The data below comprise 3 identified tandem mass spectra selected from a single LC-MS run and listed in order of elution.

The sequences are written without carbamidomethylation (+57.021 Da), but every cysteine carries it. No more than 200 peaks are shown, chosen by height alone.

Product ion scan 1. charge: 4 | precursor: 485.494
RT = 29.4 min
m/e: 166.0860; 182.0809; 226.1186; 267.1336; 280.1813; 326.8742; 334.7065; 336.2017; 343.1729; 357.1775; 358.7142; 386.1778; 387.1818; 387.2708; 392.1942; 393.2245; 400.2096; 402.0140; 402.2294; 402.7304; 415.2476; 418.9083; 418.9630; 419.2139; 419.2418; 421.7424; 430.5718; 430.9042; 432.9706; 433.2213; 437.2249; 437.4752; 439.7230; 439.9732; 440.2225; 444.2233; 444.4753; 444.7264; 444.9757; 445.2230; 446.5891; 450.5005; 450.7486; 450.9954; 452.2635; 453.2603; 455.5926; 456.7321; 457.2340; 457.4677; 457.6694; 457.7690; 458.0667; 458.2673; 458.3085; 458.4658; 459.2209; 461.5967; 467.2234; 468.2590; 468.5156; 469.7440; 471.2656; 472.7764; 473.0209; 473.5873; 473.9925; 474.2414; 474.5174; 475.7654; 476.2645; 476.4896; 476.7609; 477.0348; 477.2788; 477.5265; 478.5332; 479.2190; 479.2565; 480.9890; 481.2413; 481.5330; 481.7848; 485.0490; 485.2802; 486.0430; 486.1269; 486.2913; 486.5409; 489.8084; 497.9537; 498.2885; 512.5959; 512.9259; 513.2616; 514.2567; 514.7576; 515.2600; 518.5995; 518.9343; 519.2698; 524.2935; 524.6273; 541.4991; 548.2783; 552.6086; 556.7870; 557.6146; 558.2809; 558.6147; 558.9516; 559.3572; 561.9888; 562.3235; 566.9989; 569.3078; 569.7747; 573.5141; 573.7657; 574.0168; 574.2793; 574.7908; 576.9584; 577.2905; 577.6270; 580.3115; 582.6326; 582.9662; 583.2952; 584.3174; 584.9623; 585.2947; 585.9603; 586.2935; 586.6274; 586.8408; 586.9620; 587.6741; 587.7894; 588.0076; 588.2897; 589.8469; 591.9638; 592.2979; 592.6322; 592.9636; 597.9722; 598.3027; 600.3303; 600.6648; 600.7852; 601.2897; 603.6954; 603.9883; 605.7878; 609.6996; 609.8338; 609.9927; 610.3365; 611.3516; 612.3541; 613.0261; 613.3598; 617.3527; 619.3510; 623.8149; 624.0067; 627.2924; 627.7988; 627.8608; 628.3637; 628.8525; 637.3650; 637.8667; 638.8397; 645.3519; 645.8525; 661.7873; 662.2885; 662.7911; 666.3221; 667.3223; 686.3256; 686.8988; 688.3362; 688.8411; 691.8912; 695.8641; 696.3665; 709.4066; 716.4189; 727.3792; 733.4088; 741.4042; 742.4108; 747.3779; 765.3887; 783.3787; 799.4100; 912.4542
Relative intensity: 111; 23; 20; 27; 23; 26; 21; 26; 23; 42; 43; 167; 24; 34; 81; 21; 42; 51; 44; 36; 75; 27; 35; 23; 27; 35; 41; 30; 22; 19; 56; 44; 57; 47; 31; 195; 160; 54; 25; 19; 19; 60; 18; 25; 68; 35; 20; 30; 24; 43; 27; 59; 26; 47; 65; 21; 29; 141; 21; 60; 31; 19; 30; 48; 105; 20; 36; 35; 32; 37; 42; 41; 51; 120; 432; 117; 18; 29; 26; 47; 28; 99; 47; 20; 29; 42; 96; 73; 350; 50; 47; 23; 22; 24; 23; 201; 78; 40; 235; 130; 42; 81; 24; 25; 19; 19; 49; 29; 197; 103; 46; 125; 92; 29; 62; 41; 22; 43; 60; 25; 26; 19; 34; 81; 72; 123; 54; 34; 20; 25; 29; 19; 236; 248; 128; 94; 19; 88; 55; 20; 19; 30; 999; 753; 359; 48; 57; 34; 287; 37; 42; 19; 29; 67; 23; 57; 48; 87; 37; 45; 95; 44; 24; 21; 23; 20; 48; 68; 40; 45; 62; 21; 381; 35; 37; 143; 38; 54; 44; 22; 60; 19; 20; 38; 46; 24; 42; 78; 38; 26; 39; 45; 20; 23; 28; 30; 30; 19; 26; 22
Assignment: RNDYNKVHFVRNETF (secure)
Bond coverage: 9 of 14
Interpreted peaks: b14+++ = 591.9638 | b14+++ M+1 = 592.2979 | b14+++ M+2 = 592.6322 | y12+++ = 518.5995 | b8++ = 514.2567 | b13+++ = 558.2809 | b3 = 386.1778 | y12+++ M+1 = 518.9343 | y1 = 166.0860 | b13+++ M+1 = 558.6147 | b9+++ = 392.1942 | y11++ = 695.8641 | b8++ M+1 = 514.7576 | y5 = 666.3221 | b9++ = 587.7894 | b14+++ M+3 = 592.9636 | prec-H2O++++ = 480.9890 | b13+++ M+2 = 558.9516 | y12+++ M+2 = 519.2698 | b8++ M+2 = 515.2600 | y11++ M+1 = 696.3665 | y10++ = 638.8397 | y7++ = 456.7321 | y6-H2O = 747.3779 | y6 = 765.3887 | prec-NH3++++ = 481.2413 | y2 = 267.1336 | y7++ M+1 = 457.2340 | b3 M+1 = 387.1818 | b8+++ = 343.1729 | y7 = 912.4542 | b9++ M+1 = 588.2897 | y5 M+1 = 667.3223 | y9++ = 574.7908

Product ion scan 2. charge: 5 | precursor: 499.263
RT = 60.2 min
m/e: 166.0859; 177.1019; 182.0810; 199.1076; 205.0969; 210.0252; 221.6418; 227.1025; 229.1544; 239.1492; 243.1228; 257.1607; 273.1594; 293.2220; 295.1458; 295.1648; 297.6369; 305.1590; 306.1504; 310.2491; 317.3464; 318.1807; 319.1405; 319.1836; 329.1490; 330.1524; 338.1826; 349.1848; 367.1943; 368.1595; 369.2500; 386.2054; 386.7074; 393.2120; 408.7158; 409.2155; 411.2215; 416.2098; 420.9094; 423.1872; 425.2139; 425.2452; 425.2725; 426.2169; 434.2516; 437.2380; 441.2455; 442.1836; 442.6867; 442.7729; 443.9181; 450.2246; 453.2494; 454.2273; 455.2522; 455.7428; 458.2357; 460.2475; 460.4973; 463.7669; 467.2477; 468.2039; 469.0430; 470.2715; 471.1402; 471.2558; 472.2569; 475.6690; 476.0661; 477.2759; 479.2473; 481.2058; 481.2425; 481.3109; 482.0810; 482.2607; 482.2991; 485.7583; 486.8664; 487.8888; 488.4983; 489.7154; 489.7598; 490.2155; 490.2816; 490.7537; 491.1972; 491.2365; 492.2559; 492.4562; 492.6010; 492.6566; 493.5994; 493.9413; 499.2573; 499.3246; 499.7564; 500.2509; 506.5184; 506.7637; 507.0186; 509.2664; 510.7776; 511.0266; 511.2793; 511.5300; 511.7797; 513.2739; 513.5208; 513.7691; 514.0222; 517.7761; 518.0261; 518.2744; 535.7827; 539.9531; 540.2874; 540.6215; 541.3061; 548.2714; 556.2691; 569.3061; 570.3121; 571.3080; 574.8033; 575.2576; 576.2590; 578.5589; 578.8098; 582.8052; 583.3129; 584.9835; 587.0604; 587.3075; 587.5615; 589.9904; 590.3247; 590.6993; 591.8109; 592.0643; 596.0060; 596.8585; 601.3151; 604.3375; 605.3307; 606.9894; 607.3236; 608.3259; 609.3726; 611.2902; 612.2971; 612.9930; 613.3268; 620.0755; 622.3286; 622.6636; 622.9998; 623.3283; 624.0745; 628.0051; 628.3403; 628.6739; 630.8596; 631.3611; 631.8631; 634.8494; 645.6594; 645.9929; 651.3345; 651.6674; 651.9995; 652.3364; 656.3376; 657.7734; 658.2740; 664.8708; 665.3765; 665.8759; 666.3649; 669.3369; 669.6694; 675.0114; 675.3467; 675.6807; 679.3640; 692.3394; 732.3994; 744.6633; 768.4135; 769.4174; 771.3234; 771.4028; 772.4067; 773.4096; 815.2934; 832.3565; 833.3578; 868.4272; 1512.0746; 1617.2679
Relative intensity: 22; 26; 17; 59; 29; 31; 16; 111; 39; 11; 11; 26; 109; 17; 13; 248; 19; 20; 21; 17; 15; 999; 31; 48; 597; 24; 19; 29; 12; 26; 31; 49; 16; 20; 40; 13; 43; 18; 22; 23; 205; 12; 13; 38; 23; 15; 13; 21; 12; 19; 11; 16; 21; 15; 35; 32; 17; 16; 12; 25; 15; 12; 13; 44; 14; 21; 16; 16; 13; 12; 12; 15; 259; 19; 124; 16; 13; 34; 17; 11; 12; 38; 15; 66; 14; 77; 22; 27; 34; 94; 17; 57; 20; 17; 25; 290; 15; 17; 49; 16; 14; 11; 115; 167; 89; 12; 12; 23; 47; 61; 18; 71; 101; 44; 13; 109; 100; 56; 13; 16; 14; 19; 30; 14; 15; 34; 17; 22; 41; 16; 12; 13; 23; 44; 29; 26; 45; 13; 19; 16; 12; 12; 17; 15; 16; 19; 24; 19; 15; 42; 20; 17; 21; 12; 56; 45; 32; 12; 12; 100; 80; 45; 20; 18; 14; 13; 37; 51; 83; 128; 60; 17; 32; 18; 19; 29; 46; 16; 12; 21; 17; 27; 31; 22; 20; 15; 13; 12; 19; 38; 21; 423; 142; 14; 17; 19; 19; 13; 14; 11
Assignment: AREIADEIKNKLKEENWSRY (probable)
Bond coverage: 9 of 19
Interpreted peaks: y3 = 425.2139 | y15+++ M+1 = 651.6674 | b16+++ = 628.0051 | y15+++ = 651.3345 | a6 = 628.3403 | y15+++ M+2 = 651.9995 | b15+++ M+1 = 590.3247 | b4 = 470.2715 | y4 = 611.2902 | y3 M+1 = 426.2169 | b6 = 656.3376 | y16+++ M+1 = 675.3467 | y16+++ = 675.0114 | b15+++ = 589.9904 | y16+++ M+2 = 675.6807 | y4++ = 306.1504 | y14+++ M+1 = 613.3268 | b4-NH3 = 453.2494 | y4 M+1 = 612.2971 | y4-NH3++ = 297.6369 | y2 = 338.1826 | y1 = 182.0810 | y15+++ M+3 = 652.3364 | y14+++ = 612.9930 | b5 = 541.3061 | b11++ = 634.8494

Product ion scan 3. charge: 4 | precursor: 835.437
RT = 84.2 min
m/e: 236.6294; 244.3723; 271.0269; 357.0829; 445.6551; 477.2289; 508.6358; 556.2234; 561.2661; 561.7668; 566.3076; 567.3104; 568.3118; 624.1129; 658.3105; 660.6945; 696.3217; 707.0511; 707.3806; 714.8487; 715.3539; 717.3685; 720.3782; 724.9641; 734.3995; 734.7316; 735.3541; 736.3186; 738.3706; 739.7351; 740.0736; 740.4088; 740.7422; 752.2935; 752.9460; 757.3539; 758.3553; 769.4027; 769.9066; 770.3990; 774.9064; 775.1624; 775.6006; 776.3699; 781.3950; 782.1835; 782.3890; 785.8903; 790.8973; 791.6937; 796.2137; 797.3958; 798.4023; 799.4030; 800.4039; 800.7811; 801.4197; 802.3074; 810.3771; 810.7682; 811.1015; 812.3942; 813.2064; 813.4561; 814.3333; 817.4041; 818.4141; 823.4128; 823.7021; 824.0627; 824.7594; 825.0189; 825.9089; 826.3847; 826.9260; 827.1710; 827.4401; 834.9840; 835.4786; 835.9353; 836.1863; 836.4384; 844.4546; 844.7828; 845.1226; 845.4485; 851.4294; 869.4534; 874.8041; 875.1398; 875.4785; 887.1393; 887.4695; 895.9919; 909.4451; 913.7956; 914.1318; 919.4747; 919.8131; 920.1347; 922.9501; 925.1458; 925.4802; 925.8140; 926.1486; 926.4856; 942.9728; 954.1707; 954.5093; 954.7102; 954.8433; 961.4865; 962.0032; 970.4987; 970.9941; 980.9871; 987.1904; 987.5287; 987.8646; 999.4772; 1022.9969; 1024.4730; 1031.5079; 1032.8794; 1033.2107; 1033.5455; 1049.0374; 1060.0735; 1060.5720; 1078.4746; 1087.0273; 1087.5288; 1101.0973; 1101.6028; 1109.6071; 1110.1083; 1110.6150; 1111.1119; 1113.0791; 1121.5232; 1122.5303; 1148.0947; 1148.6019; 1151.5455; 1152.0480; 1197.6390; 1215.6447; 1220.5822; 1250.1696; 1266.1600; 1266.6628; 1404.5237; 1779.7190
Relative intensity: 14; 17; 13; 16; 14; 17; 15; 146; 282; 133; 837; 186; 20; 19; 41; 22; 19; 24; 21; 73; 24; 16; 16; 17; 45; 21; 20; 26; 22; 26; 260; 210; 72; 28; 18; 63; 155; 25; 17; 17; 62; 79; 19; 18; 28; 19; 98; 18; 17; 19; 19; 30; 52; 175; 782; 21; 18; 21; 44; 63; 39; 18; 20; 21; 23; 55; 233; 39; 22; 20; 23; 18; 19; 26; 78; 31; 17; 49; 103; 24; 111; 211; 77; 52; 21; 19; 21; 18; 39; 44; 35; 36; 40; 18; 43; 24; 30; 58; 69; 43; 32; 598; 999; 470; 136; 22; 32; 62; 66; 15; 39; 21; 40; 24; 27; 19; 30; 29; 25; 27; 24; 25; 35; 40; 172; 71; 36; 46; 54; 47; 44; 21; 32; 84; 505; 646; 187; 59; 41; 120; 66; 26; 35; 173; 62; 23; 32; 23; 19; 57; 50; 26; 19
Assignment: NQHVIIETNRATERLFPVVPDVEDPRFF (probable)
Bond coverage: 11 of 27
Interpreted peaks: b24+++ M+1 = 925.4802 | y4 = 566.3076 | b19++ M+1 = 1110.1083 | b24+++ = 925.1458 | b19++ = 1109.6071 | b24+++ M+2 = 925.8140 | y9++ = 561.2661 | b19+++ = 740.0736 | b19+++ M+1 = 740.4088 | b19++ M+2 = 1110.6150 | y4 M+1 = 567.3104 | internal PDVED = 556.2234 | b24+++ M+3 = 926.1486 | y9++ M+1 = 561.7668 | y9 = 1121.5232 | y13++ = 782.3890 | y26++++ M+1 = 775.1624 | b19+++ M+2 = 740.7422 | y24+++ M+1 = 954.5093 | y9 M+1 = 1122.5303 | b21+++ = 810.7682 | y26++++ = 774.9064 | y24+++ = 954.1707 | b19++ M+3 = 1111.1119 | b18++ M+1 = 1060.5720 | b18++ = 1060.0735 | y6 = 810.3771 | y7 = 909.4451 | b16++ = 962.0032 | y26+++ = 1032.8794 | b21+++ M+1 = 811.1015 | y24+++ M+2 = 954.8433 | b21++ = 1215.6447 | b19-NH3++ = 1101.0973 | y25+++ = 987.1904 | y25+++ M+1 = 987.5287 | y25+++ M+2 = 987.8646 | y8 = 1024.4730 | b18+++ = 707.0511 | y10 = 1220.5822 | b18+++ M+1 = 707.3806 | y4 M+2 = 568.3118

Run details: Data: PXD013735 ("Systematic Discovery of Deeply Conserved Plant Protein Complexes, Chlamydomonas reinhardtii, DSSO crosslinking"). This one is from Chlamydomonas reinhardtii. Co-fractionation and crosslinking mass spectrometry to discover conserved protein complexes in Chlamydomonas reinhardtii. A native cell extract was separated by size exclusion chromatography. Each fraction was crosslinked with DSSO and digested with trypsin or chymotrypsin, and each digest was run twice. Recorded for this sample: run type: fraction series; strain: UTEX 90; material: whole-cell native extract; treatment: DSSO crosslinking (0.5 mM, 1 hour); extract: size exclusion chromatography fraction of native extract; fraction: SEC fraction 15. The digest was prepared with chymotrypsin. Fragmentation by CID; spectra measured on Orbitrap Fusion Lumos.